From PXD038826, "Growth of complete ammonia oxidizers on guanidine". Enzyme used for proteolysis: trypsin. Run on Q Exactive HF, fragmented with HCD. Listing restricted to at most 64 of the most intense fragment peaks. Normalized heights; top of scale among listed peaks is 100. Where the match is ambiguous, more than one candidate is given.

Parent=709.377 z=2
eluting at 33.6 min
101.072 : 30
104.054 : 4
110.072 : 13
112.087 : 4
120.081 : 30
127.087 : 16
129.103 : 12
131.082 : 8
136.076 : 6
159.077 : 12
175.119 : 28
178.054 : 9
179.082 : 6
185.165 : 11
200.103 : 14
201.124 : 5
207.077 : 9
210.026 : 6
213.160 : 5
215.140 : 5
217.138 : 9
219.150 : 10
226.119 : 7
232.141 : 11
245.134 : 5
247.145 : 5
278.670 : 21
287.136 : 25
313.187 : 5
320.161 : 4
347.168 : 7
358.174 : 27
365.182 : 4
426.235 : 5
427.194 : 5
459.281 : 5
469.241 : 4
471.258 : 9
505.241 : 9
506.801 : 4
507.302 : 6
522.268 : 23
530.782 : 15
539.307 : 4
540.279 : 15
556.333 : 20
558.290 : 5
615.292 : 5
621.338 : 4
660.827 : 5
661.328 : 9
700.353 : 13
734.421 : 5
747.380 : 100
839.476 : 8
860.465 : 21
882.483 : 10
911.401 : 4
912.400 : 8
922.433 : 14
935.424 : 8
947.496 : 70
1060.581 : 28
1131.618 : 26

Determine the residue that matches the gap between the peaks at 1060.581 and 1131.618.
Peak-to-peak difference 71.037; matches alanine (A), residue mass 71.037.

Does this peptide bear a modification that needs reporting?
Nope.

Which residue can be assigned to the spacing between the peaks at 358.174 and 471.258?
The gap amounts to 113.084; the matching residue is leucine or isoleucine (L/I) at residue mass 113.084.

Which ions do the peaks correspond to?
y1 175.119
y4 522.268
y6 747.380
y7 860.465
y8 947.496
y9 1060.581
y10 1131.618
b2 159.077
b3 287.136
b4 358.174
b5 471.258
b6 558.290
y4-NH3 505.241
y11-H2O 2+ 621.338
b6-H2O 540.279
a2 131.082
AQ internal 200.103
LS internal 201.124
PQ internal 226.119
QAL internal 313.187
SLPQ internal 426.235
immonium Q 101.072
immonium R-NH3 112.087
immonium Y 136.076

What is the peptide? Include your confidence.
SAQALSLPQPYSR
Probability: 99%

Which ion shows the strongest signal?
What appears at m/z 747.380 is y6, namely the last 6 residues (PQPYSR), charge 1+.

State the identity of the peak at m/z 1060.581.
The signal at m/z 1060.581 is annotated y9: the last 9 residues (LSLPQPYSR), charge 1+.